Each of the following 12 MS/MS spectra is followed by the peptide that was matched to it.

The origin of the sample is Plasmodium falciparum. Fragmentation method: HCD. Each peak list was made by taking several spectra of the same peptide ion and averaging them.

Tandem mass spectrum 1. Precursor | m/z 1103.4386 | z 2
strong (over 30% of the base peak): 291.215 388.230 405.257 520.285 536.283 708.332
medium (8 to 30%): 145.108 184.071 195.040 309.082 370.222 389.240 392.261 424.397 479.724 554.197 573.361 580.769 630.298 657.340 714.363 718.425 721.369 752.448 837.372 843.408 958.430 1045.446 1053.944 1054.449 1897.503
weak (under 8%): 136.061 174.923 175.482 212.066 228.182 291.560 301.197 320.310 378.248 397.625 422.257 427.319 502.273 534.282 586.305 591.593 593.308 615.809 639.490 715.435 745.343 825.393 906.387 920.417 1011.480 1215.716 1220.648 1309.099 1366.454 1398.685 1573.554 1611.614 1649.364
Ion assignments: 291.215 y(1)+ +K[iTRAQ4plex] | 405.257 y(2)+ +N | 520.285 y(3)+ +D | 657.340 y(4)+ +H | 714.363 y(5)+ +G | 843.408 y(6)+ +E | 958.430 y(7)+ +D | 536.283 b(3)+ +[iTRAQ4plex]-IYD | 593.308 b(4)+ +G | 708.332 b(5)+ +D | 837.372 b(6)+ +E | 388.230 y(2)-NH3+ | 502.273 y(3)-H2O+ | 825.393 y(6)-H2O+ | 906.387 b(7)-H3PO4+ | 1054.449 precursor-H3PO4++ | 145.108 cleaved tag | 389.240 y(2)-NH3+ isotope
Match: [iTRAQ4plex]-IYDGDES[Phospho]EDDEGHDNK[iTRAQ4plex]
Match probability: 99%
Not ruled out: n/a
Formula: C81[13C]6H129N22[15N]2O41P
Share of listed intensity explained: 58%

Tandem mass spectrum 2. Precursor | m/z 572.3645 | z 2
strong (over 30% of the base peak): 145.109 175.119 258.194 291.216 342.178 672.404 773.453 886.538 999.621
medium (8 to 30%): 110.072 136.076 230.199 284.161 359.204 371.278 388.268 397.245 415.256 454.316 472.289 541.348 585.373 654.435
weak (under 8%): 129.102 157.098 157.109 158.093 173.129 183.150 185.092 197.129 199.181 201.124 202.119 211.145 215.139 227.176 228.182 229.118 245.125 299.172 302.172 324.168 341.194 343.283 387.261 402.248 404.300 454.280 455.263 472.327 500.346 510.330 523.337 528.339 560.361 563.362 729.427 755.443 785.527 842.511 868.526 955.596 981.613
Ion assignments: 175.119 y(1)+ +R | 359.204 y(3)+ +PS | 472.289 y(4)+ +L | 585.373 y(5)+ +I | 672.404 y(6)+ +S | 773.453 y(7)+ +T | 886.538 y(8)+ +I | 258.194 b(1)+ +[iTRAQ4plex]-I | 371.278 b(2)+ +I | 472.327 b(3)+ +T | 785.527 b(6)+ +SIL | 157.109 y(1)-H2O+ | 158.093 y(1)-NH3+ | 245.125 y(2)-NH3+ | 341.194 y(3)-H2O+ | 342.178 y(3)-NH3+ | 454.280 y(4)-H2O+ | 455.263 y(4)-NH3+ | 755.443 y(7)-H2O+ | 868.526 y(8)-H2O+ | 454.316 b(3)-H2O+ | 541.348 b(4)-H2O+ | 654.435 b(5)-H2O+ | 230.199 a(1)+ | 343.283 a(2)+ | 563.362 precursor-H2O++ | 157.098 int PS-CO | 173.129 int SI-CO | 183.150 int LP-CO | 185.092 int PS | 197.129 int IT-H2O | 199.181 int IL-CO | 201.124 int SI | 211.145 int LP | 215.139 int IT | 227.176 int IL | 284.161 int ITS-H2O | 302.172 int ITS | 415.256 int ITSI | 145.109 cleaved tag
Match: [iTRAQ4plex]-IITSILPSR
Match probability: 99%
Not ruled out: n/a
Formula: C49[13C]3H94N13[15N]O14
Share of listed intensity explained: 73%

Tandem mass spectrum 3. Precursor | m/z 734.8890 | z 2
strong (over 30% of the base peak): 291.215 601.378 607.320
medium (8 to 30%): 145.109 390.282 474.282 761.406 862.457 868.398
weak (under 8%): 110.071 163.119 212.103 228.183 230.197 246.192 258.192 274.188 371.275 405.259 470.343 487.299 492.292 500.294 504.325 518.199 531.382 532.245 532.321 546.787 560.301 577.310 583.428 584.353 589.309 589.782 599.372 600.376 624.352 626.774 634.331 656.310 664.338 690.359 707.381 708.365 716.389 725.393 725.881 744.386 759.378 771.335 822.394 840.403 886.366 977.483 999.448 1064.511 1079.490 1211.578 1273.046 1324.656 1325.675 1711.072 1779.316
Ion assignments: 291.215 y(1)+ +K[iTRAQ4plex] | 390.282 y(2)+ +V | 504.325 y(3)+ +N | 601.378 y(4)+ +P | 761.406 y(5)+ +C[Carbamidomethyl] | 862.457 y(6)+ +T | 977.483 y(7)+ +D | 1064.511 y(8)+ +S | 1211.578 y(9)+ +F | 258.192 b(1)+ +[iTRAQ4plex]-I | 405.259 b(2)+ +F | 492.292 b(3)+ +S | 607.320 b(4)+ +D | 708.365 b(5)+ +T | 868.398 b(6)+ +C[Carbamidomethyl] | 1079.490 b(8)+ +PN | 274.188 y(1)-NH3+ | 487.299 y(3)-NH3+ | 584.353 y(4)-NH3+ | 744.386 y(5)-NH3+ | 474.282 b(3)-H2O+ | 589.309 b(4)-H2O+ | 690.359 b(5)-H2O+ | 230.197 a(1)+ | 840.403 a(6)+ | 725.881 precursor-H2O++ | 212.103 int PN | 145.109 cleaved tag
Match: [iTRAQ4plex]-IFSDTC[Carbamidomethyl]PNVK[iTRAQ4plex]
Match probability: 99%
Not ruled out: n/a
Formula: C59[13C]6H105N15[15N]2O19S
Share of listed intensity explained: 80%

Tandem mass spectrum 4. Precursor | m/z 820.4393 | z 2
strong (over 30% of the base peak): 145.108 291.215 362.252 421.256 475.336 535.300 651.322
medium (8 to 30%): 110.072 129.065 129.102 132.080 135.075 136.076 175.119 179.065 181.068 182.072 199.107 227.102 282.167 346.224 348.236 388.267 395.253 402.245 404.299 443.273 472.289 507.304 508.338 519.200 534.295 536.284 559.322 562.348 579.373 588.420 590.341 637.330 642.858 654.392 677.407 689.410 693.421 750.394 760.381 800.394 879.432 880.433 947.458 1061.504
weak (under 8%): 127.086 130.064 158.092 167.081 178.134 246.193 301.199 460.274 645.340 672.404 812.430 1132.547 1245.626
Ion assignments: 175.119 y(1)+ +R | 421.256 y(3)+ +FV | 536.284 y(4)+ +D | 637.330 y(5)+ +T | 800.394 y(6)+ +Y | 947.458 y(7)+ +F | 1061.504 y(8)+ +N | 1132.547 y(9)+ +A | 1245.626 y(10)+ +I | 282.167 b(1)+ +[iTRAQ4plex]-H | 395.253 b(2)+ +I | 508.338 b(3)+ +I | 579.373 b(4)+ +A | 693.421 b(5)+ +N | 158.092 y(1)-NH3+ | 110.072 H immonium | 136.076 Y immonium | 145.108 cleaved tag
Match: [iTRAQ4plex]-HIIANFYTDFVR
Match probability: 99%
Not ruled out: n/a
Formula: C75[13C]3H114N19[15N]O19
Share of listed intensity explained: 31%

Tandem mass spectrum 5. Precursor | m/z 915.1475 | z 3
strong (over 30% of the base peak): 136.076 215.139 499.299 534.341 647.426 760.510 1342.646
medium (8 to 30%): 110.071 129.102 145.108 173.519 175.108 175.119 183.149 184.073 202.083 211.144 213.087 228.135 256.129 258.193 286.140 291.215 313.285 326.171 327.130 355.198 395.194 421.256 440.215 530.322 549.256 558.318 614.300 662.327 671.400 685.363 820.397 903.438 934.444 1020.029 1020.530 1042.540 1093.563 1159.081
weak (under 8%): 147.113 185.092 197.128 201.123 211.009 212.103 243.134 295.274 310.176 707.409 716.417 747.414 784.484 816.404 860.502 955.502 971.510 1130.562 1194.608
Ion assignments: 175.119 y(1)+ +R | 499.299 y(4)+ +PNI | 685.363 y(6)+ +AD | 816.404 y(7)+ +M | 903.438 y(8)+ +S | 1130.562 y(10)+ +NL | 1342.646 y(12)+ +PD | 258.193 b(1)+ +[iTRAQ4plex]-L | 421.256 b(2)+ +Y | 534.341 b(3)+ +I | 647.426 b(4)+ +L | 760.510 b(5)+ +L | 183.149 int LP-CO | 185.092 int PD-CO | 197.128 int VP | 201.123 int LS | 211.144 int LP | 212.103 int PN | 213.087 int PD | 228.135 int NL | 326.171 int PLD | 327.130 int PDN | 440.215 int PDNL | 136.076 Y immonium | 145.108 cleaved tag
Match: [iTRAQ4plex]-LYILLPLDC[Carbamidomethyl]GVPDNLSMADPNIR
Match probability: 99%
Not ruled out: n/a
Formula: C119[13C]3H199N30[15N]O36S2
Share of listed intensity explained: 55%

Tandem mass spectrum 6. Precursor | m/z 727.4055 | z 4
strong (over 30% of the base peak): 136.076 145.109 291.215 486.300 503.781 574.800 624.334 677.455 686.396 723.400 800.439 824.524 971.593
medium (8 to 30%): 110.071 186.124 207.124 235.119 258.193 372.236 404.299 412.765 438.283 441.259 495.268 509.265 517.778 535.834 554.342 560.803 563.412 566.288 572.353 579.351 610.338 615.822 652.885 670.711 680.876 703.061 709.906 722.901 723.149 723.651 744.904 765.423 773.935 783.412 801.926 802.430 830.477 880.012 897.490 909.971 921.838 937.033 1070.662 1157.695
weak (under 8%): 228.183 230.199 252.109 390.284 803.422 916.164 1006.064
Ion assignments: 291.215 y(1)+ +K[iTRAQ4plex] | 563.412 y(2)+ +K[iTRAQ4plex] | 677.455 y(3)+ +N | 824.524 y(4)+ +F | 412.765 y(4)++ | 971.593 y(5)+ +F | 486.300 y(5)++ | 1070.662 y(6)+ +V | 535.834 y(6)++ | 1157.695 y(7)+ +S | 579.351 y(7)++ | 652.885 y(8)++ +F | 709.906 y(9)++ +N | 773.935 y(10)++ +Q | 830.477 y(11)++ +L | 880.012 y(12)++ +V | 937.033 y(13)++ +N | 670.711 y(14)+++ +H | 703.061 y(15)+++ +P | 258.193 b(1)+ +[iTRAQ4plex]-L | 372.236 b(2)+ +N | 572.353 b(4)+ +SL | 686.396 b(5)+ +N | 800.439 b(6)+ +N | 897.490 b(7)+ +P | 517.778 b(8)++ +H | 574.800 b(9)++ +N | 624.334 b(10)++ +V | 680.876 b(11)++ +L | 744.904 b(12)++ +Q | 801.926 b(13)++ +N | 765.423 y(10)-NH3++ | 441.259 b(3)-H2O+ | 554.342 b(4)-H2O+ | 783.412 b(6)-NH3+ | 509.265 b(8)-NH3++ | 566.288 b(9)-NH3++ | 615.822 b(10)-NH3++ | 909.971 b(15)-H2O++ | 230.199 a(1)+ | 722.901 precursor-H2O++++ | 723.149 precursor-NH3++++ | 207.124 int PH-CO | 235.119 int PH | 252.109 int HN | 110.071 H immonium | 145.109 cleaved tag | 723.400 precursor-NH3++++ isotope | 723.651 precursor-NH3++++ 2nd isotope | 802.430 b(13)++ isotope
Match: [iTRAQ4plex]-LNSLNNPHNVLQNFSVFFNK[iTRAQ4plex]K[iTRAQ4plex]
Match probability: 99%
Not ruled out: n/a
Formula: C125[13C]9H208N35[15N]3O34
Share of listed intensity explained: 85%

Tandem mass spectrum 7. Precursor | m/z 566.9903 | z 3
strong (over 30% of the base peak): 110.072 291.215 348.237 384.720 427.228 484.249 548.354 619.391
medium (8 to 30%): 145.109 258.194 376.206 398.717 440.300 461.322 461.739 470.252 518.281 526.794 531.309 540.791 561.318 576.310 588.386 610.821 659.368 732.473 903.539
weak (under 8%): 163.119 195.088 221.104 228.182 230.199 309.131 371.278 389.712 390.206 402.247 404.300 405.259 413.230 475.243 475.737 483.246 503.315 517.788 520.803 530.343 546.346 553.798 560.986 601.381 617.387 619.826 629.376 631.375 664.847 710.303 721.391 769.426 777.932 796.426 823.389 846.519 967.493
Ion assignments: 291.215 y(1)+ +K[iTRAQ4plex] | 348.237 y(2)+ +G | 461.322 y(3)+ +L | 548.354 y(4)+ +S | 619.391 y(5)+ +A | 732.473 y(6)+ +I | 846.519 y(7)+ +N | 903.539 y(8)+ +G | 520.803 y(9)++ +H | 664.847 y(11)++ +C[Carbamidomethyl]Q | 721.391 y(12)++ +I | 258.194 b(1)+ +[iTRAQ4plex]-I | 371.278 b(2)+ +I | 531.309 b(3)+ +C[Carbamidomethyl] | 659.368 b(4)+ +Q | 796.426 b(5)+ +H | 398.717 b(5)++ | 427.228 b(6)++ +G | 967.493 b(7)+ +N | 484.249 b(7)++ | 540.791 b(8)++ +I | 576.310 b(9)++ +A | 619.826 b(10)++ +S | 530.343 y(4)-H2O+ | 601.381 y(5)-H2O+ | 389.712 b(5)-H2O++ | 390.206 b(5)-NH3++ | 475.243 b(7)-H2O++ | 475.737 b(7)-NH3++ | 610.821 b(10)-H2O++ | 230.199 a(1)+ | 503.315 a(3)+ | 631.375 a(4)+ | 560.986 precursor-H2O+++ | 561.318 precursor-NH3+++ | 195.088 int HG | 309.131 int HGN | 110.072 H immonium | 145.109 cleaved tag
Match: [iTRAQ4plex]-IIC[Carbamidomethyl]QHGNIASLGK[iTRAQ4plex]
Match probability: 99%
Not ruled out: n/a
Formula: C68[13C]6H127N21[15N]2O20S
Share of listed intensity explained: 77%

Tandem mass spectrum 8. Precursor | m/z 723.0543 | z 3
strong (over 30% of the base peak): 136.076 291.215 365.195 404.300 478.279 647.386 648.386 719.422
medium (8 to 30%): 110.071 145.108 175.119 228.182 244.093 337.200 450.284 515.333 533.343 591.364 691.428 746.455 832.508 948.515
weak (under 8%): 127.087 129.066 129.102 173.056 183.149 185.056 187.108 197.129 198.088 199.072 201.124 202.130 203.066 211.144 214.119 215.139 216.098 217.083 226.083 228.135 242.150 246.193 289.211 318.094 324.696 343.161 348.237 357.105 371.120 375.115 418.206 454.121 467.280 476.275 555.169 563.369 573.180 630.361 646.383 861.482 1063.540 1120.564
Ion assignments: 291.215 y(1)+ +K[iTRAQ4plex] | 404.300 y(2)+ +I | 533.343 y(3)+ +E | 647.386 y(4)+ +N | 746.455 y(5)+ +V | 861.482 y(6)+ +D | 948.515 y(7)+ +S | 1063.540 y(8)+ +D | 1120.564 y(9)+ +G | 202.130 b(1)+ +[iTRAQ4plex]-G | 365.195 b(2)+ +Y | 478.279 b(3)+ +I | 591.364 b(4)+ +L | 648.386 b(5)+ +G | 719.422 b(6)+ +A | 832.508 b(7)+ +I | 515.333 y(3)-H2O+ | 337.200 a(2)+ | 450.284 a(3)+ | 563.369 a(4)+ | 691.428 a(6)+ | 129.066 int GA | 173.056 int GD | 185.056 int DS-H2O | 197.129 int IT-H2O | 198.088 int TN-H2O | 203.066 int DS | 214.119 int VN | 215.139 int IT | 216.098 int TN | 226.083 int NE-H2O | 242.150 int LGA | 244.093 int NE | 318.094 int DSD | 343.161 int VNE | 375.115 int GDSD | 136.076 Y immonium | 145.108 cleaved tag
Match: [iTRAQ4plex]-GYILGAITNGDSDVNEIK[iTRAQ4plex]
Match probability: 99%
Not ruled out: n/a
Formula: C89[13C]6H155N23[15N]2O32
Share of listed intensity explained: 84%

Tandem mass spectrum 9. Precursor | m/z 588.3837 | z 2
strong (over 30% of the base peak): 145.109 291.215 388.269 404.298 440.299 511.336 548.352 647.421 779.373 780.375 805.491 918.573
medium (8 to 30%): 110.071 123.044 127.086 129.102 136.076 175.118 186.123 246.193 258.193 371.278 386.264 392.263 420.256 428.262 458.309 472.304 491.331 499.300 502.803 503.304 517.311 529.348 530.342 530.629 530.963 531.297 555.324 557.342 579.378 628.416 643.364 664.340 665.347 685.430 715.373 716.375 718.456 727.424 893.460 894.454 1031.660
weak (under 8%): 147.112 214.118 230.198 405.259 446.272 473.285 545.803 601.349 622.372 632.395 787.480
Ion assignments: 291.215 y(1)+ +K[iTRAQ4plex] | 404.298 y(2)+ +L | 491.331 y(3)+ +S | 548.352 y(4)+ +G | 647.421 y(5)+ +V | 718.456 y(6)+ +A | 805.491 y(7)+ +S | 918.573 y(8)+ +I | 258.193 b(1)+ +[iTRAQ4plex]-L | 371.278 b(2)+ +I | 458.309 b(3)+ +S | 529.348 b(4)+ +A | 628.416 b(5)+ +V | 685.430 b(6)+ +G | 530.342 y(4)-H2O+ | 787.480 y(7)-H2O+ | 440.299 b(3)-H2O+ | 511.336 b(4)-H2O+ | 230.198 a(1)+ | 579.378 precursor-H2O++ | 145.109 cleaved tag
Match: [iTRAQ4plex]-LISAVGSLK[iTRAQ4plex]
Match probability: 99%
Not ruled out: n/a
Formula: C48[13C]6H98N12[15N]2O14
Share of listed intensity explained: 52%

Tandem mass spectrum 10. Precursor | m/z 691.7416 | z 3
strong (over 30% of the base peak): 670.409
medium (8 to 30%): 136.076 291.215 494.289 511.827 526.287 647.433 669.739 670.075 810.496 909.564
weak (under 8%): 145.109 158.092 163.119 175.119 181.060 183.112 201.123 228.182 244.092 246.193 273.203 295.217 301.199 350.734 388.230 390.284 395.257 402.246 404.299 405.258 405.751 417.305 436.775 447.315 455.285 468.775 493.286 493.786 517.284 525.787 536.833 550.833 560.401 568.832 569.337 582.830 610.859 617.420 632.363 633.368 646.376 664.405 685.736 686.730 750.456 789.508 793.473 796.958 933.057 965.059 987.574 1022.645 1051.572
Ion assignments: 175.119 y(1)+ +R | 447.315 y(2)+ +K[iTRAQ4plex] | 560.401 y(3)+ +L | 647.433 y(4)+ +S | 810.496 y(5)+ +Y | 405.751 y(5)++ | 909.564 y(6)+ +V | 455.285 y(6)++ | 1022.645 y(7)+ +I | 511.827 y(7)++ | 569.337 y(8)++ +D | 417.305 b(1)+ +[iTRAQ4plex]-K[iTRAQ4plex] | 617.420 b(3)+ +TV | 789.508 b(5)+ +TA | 395.257 b(5)++ | 468.775 b(6)++ +M[Oxidation] | 1051.572 b(7)+ +D | 526.287 b(7)++ | 582.830 b(8)++ +I | 632.363 b(9)++ +V | 158.092 y(1)-NH3+ | 793.473 y(5)-NH3+ | 350.734 b(4)-H2O++ | 987.574 b(7)-CH4SO+ | 517.284 b(7)-H2O++ | 670.409 precursor-CH4SO+++ | 685.736 precursor-H2O+++ | 136.076 Y immonium | 145.109 cleaved tag
Match: [iTRAQ4plex]-K[iTRAQ4plex]TVTAM[Oxidation]DIVYSLK[iTRAQ4plex]R
Match probability: 99%
Not ruled out: n/a
Formula: C84[13C]9H161N22[15N]3O25S
Share of listed intensity explained: 65%

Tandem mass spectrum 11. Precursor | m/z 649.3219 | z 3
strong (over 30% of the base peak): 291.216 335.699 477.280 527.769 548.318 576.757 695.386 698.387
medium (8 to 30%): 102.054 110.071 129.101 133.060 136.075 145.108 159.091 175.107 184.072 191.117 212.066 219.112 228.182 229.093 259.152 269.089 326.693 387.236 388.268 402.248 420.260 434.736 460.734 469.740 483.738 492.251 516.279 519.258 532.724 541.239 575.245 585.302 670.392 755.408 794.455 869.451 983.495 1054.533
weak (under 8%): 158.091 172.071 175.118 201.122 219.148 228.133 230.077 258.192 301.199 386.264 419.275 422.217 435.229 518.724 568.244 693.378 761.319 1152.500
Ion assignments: 291.216 y(1)+ +K[iTRAQ4plex] | 420.260 y(2)+ +E | 477.280 y(3)+ +G | 548.318 y(4)+ +A | 695.386 y(5)+ +F | 794.455 y(6)+ +V | 258.192 b(1)+ +[iTRAQ4plex]-I | 387.236 b(2)+ +E | 516.279 b(3)+ +E | 1152.500 b(9)+ | 402.248 y(2)-H2O+ | 585.302 b(4)-H3PO4+ | 698.387 b(5)-H3PO4+ | 755.408 b(6)-H3PO4+ | 869.451 b(7)-H3PO4+ | 983.495 b(8)-H3PO4+ | 1054.533 b(9)-H3PO4+ | 172.071 int GN | 191.117 int FA-CO | 219.112 int FA | 229.093 int NN | 102.054 E immonium | 145.108 cleaved tag
Match: [iTRAQ4plex]-IEES[Phospho]LGNNAVFAGEK[iTRAQ4plex]
Match probability: 99%
Not ruled out: n/a
Formula: C76[13C]6H133N20[15N]2O30P
Share of listed intensity explained: 53%

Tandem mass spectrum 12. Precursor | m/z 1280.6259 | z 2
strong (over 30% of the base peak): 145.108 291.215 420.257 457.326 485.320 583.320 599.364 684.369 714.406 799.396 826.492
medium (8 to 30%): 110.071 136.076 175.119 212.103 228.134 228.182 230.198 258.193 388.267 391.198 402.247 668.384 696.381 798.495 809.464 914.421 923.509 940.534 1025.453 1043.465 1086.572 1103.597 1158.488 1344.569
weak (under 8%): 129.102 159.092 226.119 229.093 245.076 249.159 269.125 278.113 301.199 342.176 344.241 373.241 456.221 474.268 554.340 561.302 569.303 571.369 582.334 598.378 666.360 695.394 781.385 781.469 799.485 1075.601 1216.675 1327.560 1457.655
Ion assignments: 291.215 y(1)+ +K[iTRAQ4plex] | 420.257 y(2)+ +E | 583.320 y(3)+ +Y | 684.369 y(4)+ +T | 799.396 y(5)+ +D | 914.421 y(6)+ +D | 1043.465 y(7)+ +E | 1158.488 y(8)+ +D | 1344.569 y(9)+ +W | 1457.655 y(10)+ +I | 258.193 b(1)+ +[iTRAQ4plex]-L | 485.320 b(3)+ +NL | 599.364 b(4)+ +N | 826.492 b(6)+ +NI | 940.534 b(7)+ +N | 1103.597 b(8)+ +Y | 1216.675 b(9)+ +I | 402.247 y(2)-H2O+ | 666.360 y(4)-H2O+ | 781.385 y(5)-H2O+ | 1025.453 y(7)-H2O+ | 582.334 b(4)-NH3+ | 695.394 b(5)-H2O+ | 696.381 b(5)-NH3+ | 809.464 b(6)-NH3+ | 923.509 b(7)-NH3+ | 1086.572 b(8)-NH3+ | 230.198 a(1)+ | 344.241 a(2)+ | 457.326 a(3)+ | 571.369 a(4)+ | 798.495 a(6)+ | 1075.601 a(8)+ | 228.134 int NL | 229.093 int NN | 245.076 int DE | 278.113 int NY | 342.176 int NLN | 391.198 int INY | 456.221 int NLNN | 136.076 Y immonium | 159.092 W immonium | 145.108 cleaved tag | 799.485 a(6)+ isotope
Match: [iTRAQ4plex]-LNLNNINYIWDEDDTYEK[iTRAQ4plex]
Match probability: 99%
Not ruled out: n/a
Formula: C109[13C]6H170N26[15N]2O38
Share of listed intensity explained: 84%